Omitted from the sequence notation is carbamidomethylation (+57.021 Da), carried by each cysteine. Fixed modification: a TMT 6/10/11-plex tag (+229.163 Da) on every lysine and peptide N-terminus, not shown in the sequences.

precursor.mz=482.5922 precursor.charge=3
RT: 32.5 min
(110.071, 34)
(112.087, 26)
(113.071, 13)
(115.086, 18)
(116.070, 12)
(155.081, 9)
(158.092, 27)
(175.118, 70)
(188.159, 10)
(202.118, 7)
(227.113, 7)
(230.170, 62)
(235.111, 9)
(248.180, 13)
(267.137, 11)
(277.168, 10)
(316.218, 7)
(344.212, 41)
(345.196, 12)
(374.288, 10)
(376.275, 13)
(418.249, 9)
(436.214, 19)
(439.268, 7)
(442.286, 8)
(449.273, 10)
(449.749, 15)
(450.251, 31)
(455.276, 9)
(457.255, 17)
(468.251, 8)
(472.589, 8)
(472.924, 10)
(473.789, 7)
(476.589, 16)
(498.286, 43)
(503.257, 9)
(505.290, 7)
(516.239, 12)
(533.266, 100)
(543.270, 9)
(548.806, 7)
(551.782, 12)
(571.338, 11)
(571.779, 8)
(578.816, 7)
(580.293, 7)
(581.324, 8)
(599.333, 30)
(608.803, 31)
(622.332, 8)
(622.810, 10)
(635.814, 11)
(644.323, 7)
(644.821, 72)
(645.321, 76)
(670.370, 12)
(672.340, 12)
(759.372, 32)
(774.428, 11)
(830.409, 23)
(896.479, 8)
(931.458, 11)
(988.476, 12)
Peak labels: 112.087 [immonium R-NH3], 155.081 [GP internal], 158.092 [y1-NH3], 175.118 [y1], 230.170 [tag ion], 267.137 [y5++], 316.218 [a2], 344.212 [b2], 436.214 [y4], 457.255 [b8++], 476.589 [p-H2O+++], 498.286 [b4], 503.257 [y10++], 516.239 [y5-NH3], 533.266 [y5], 543.270 [y11-NH3++], 551.782 [y11++], 571.338 [a5], 571.779 [y12-NH3++], 580.293 [y12++], 581.324 [b5-H2O], 599.333 [b5], 670.370 [b6], 672.340 [y6-NH3], 759.372 [y7-NH3], 830.409 [y8-NH3], 896.479 [b8-NH3], 931.458 [y9-NH3], 988.476 [y10-NH3]
Candidates: {"GGPGTASRPSSSR": "99%"}
Mods: only the fixed ones | Elemental formula: C55[13C]4H101N20[15N]O21 | Cleavages seen: 9 of 12 | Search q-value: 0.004 | Precursor neutral mass: 1444.755 Da | Order not shown by the fragments: S7-R8

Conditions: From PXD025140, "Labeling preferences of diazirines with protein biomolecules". The sample material stems from Homo sapiens. Recorded for this sample: strain: SK-N-SH; material: cells; extract: streptavidin enrichment of probe-labelled proteins, tryptic peptides; fraction: fraction 2. Protease: trypsin. MS2 spectra: HCD, acquired on Orbitrap Fusion.